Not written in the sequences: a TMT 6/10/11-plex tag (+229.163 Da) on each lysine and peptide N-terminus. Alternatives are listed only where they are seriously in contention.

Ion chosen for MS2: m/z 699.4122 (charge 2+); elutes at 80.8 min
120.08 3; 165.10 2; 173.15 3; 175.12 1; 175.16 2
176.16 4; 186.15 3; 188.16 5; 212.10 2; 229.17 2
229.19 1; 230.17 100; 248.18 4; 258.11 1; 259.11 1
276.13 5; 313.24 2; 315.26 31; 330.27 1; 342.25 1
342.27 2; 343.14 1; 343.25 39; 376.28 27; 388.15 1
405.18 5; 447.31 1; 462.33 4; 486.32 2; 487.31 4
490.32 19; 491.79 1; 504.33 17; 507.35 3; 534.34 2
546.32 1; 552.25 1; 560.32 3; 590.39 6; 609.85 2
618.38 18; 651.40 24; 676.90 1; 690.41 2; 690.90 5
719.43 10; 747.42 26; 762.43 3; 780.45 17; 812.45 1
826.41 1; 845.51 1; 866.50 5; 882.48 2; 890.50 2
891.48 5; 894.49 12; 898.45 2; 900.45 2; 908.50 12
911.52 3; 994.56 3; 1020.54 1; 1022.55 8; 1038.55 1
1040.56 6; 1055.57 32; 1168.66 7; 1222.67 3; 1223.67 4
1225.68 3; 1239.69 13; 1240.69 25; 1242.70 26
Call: IFQEFQK [0.99]
Precursor mass error: -1.6 ppm | Share of listed intensity explained: 74% | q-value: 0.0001 | Taxon: Drosophila melanogaster | Neutral mass: 1396.810 Da
Identified fragments: 230.17 whole tag; 343.25 b1+; 1055.57 y6+; 315.26 a1+; 376.28 y1+; 747.42 b4+; 651.40 y3+; 490.32 b2+; 618.38 b3+; 504.33 y2+; 780.45 y4+; 908.50 y5+; 894.49 b5+; 719.43 a4+; 1022.55 b6+; 590.39 a3+; 405.18 internal-FQE; 276.13 internal-FQ; 891.48 y5-NH3+; 866.50 a5+; 690.90 parent-NH3++; 462.33 a2+; 487.31 y2-NH3+; 120.08 imm. F; 762.43 y4-H2O+; 994.56 a6+; 890.50 y5-H2O+; 690.41 parent-H2O++; 486.32 y2-H2O+; 1038.55 y6-NH3+; 258.11 internal-QE; 552.25 internal-FQEF

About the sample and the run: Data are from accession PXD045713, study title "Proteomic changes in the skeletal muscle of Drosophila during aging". Biological source: Drosophila melanogaster. Conditions of this sample: run type: fraction series; strain: w1118; material: thorax (skeletal muscle), male; mixed conditions: age 1 week and 8 weeks; fraction: 6. Enzyme: trypsin. Precursors were fragmented using HCD; instrument: Orbitrap Fusion.